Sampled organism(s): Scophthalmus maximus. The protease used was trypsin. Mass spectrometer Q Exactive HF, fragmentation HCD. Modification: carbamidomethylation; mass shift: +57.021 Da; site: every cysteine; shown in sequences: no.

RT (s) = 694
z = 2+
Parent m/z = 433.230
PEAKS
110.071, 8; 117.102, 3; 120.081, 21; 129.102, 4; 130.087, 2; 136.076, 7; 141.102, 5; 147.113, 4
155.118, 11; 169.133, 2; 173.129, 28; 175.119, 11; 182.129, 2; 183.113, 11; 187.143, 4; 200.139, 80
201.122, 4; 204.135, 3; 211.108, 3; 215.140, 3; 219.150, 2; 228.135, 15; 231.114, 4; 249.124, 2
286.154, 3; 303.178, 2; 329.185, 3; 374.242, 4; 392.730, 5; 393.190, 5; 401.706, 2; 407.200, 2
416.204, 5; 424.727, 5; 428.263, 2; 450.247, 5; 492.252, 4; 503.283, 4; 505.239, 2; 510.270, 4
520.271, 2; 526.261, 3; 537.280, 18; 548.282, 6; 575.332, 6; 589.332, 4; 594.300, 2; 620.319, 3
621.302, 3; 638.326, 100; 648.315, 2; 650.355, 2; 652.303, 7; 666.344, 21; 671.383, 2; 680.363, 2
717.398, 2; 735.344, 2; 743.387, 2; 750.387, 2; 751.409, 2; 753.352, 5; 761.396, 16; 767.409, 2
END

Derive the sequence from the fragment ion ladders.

Neutral mass 864.445 Da (precursor m/z 433.230, 2+).

y series, reading in from the C-terminus, initial value water plus a proton (19.018):
y1 175.119: +156.101 = R
y2 303.178: +128.059 = Q
y3 450.247: +147.069 = F
y4 537.280: +87.033 = S
y5 638.326: +101.046 = T
y6 751.409: +113.083 = L/I
Step from the last y ion to MH+: 114.04 = N

Beginning at a proton (1.007), read the b ions from the N-terminus:
b2 228.135: +227.128 = a gap consistent with A + R, or L/I + N, or Q + V
b3 329.185: +101.050 = T

The peptide comes out as NITSFQR, calculated mass 864.445 Da. The steps do not tell L from I, so the letters chosen there are not shown by the ladders.

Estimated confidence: almost certain
Peaks accounted for: 120.08 F immonium | 175.12 y1 | 187.14 internal IT-CO | 200.14 a2 | 211.11 b2-NH3 | 215.14 internal IT | 228.14 b2 | 286.15 y2-NH3 | 303.18 y2 | 329.19 b3 | 450.25 y3 | 537.28 y4 | 620.32 y5-H2O | 621.30 y5-NH3 | 638.33 y5 | 751.41 y6